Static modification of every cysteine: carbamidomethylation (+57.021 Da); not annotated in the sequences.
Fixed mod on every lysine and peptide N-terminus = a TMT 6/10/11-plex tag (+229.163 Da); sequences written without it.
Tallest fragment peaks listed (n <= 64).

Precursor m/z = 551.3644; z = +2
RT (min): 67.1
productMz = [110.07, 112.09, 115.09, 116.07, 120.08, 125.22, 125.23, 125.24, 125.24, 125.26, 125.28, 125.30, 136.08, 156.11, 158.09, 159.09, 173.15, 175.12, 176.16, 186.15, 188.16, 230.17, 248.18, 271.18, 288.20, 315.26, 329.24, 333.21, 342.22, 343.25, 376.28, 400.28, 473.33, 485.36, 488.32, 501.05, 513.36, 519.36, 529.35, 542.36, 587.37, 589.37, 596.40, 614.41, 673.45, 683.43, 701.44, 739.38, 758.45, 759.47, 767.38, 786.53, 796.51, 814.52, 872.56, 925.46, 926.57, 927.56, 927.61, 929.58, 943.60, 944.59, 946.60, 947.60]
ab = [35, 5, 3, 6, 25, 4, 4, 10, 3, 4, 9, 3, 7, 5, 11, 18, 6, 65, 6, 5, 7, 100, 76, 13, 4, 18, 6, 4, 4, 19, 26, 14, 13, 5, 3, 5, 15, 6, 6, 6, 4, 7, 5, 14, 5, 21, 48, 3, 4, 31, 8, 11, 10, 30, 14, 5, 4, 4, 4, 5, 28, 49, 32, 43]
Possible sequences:
- LGITSLIR (confidence 0.99)
Mods: only the fixed ones
Molecular formula: C47[13C]4H93N12[15N]O13
Precursor mass error: +2.0 ppm
Matched intensity: 48%
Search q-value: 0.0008
Source protein: Glycogen debranching enzyme (agla, A0A8C5FKT3)
Residues: 575-582
Organism: Gadus morhua
Measured neutral mass: 1100.714 Da
Order not shown by the fragments: none
Peak assignments: y1 = 175.12, y2 = 288.20, y4 = 488.32, y5 = 589.37, y7 = 759.47, b1 = 343.25, b2 = 400.28, b3 = 513.36, b4 = 614.41, b5 = 701.44, b6 = 814.52, b7 = 927.61, y1-NH3 = 158.09, y2-NH3 = 271.18, b4-H2O = 596.40, b5-H2O = 683.43, b6-H2O = 796.51, a1 = 315.26, a3 = 485.36, a5 = 673.45, a6 = 786.53, prec-H2O(2+) = 542.36, R-NH3 immonium = 112.09, tag ion = 230.17

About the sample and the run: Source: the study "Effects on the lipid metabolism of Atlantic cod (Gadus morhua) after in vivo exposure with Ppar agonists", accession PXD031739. The origin of the sample is Gadus morhua. Sample conditions: material: liver. Enzyme used for proteolysis: trypsin. Acquisition: HCD on Q Exactive.